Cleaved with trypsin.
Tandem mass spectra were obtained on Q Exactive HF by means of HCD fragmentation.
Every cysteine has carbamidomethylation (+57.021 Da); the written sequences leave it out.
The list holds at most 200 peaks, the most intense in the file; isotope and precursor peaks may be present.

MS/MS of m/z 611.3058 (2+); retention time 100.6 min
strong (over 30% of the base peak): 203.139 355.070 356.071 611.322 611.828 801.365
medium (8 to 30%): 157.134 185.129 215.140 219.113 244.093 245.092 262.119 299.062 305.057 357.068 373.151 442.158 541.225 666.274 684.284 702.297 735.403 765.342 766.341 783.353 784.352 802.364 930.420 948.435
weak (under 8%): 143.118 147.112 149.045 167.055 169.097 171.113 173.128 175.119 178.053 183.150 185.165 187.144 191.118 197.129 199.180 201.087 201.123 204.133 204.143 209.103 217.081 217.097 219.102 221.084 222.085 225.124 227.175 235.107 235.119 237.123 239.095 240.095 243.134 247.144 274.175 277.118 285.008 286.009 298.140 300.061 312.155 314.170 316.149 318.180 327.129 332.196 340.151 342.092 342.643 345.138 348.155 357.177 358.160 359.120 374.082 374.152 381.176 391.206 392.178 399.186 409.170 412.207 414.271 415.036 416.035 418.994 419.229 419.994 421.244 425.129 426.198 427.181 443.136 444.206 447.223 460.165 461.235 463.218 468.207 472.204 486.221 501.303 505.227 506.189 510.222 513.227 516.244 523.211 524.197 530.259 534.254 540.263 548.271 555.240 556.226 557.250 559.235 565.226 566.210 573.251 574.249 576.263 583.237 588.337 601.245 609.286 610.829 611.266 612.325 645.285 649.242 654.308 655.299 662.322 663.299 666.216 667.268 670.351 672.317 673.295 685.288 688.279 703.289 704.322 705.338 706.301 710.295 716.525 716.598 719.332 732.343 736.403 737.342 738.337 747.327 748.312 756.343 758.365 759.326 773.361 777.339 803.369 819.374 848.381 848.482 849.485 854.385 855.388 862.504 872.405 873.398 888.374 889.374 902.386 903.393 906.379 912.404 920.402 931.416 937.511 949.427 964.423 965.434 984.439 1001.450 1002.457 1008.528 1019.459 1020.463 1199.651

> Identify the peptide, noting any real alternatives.
1. ELDQDTVFALA 99%

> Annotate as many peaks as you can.
185.13 y2-H2O, 203.14 y2, 204.14 y2 isotope, 215.14 a2, 225.12 b2-H2O, 243.13 b2, 274.18 y3, 298.14 internal-DTV-H2O, 316.15 internal-DTV, 318.18 internal-VFA, 327.13 internal-QDT-H2O, 332.20 internal-FAL, 340.15 b3-H2O, 345.14 internal-QDT, 357.18 internal-LDQ, 358.16 b3, 359.12 internal-DQD, 419.23 internal-TVFA, 421.24 y4, 444.21 internal-QDTV, 460.17 internal-DQDT, 463.22 internal-DTVF, 468.21 b4-H2O, 472.20 internal-LDQD, 486.22 b4, 573.25 a5, 583.24 b5-H2O, 601.25 b5, 684.28 b6-H2O, 685.29 b6-H2O isotope, 702.30 b6, 783.35 b7-H2O, 784.35 b7-H2O isotope, 801.37 b7, 802.36 b7 isotope, 803.37 b7 2nd isotope, 930.42 b8-H2O, 931.42 b8-H2O isotope, 948.44 b8, 1001.45 b9-H2O, 1002.46 b9-H2O isotope, 1019.46 b9, 1020.46 b9 isotope

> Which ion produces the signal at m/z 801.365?
The ion observed at m/z 801.365 is b7. It represents the first 7 residues (ELDQDTV), charge 1+.

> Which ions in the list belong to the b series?
b2, b3, b4, b5, b6, b7, b8 and b9.

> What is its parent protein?
Alpha-1-antitrypsin 1-2 (Serpina1b, P22599), residues 193 to 203; the same sequence is also encoded elsewhere (other genes: 1).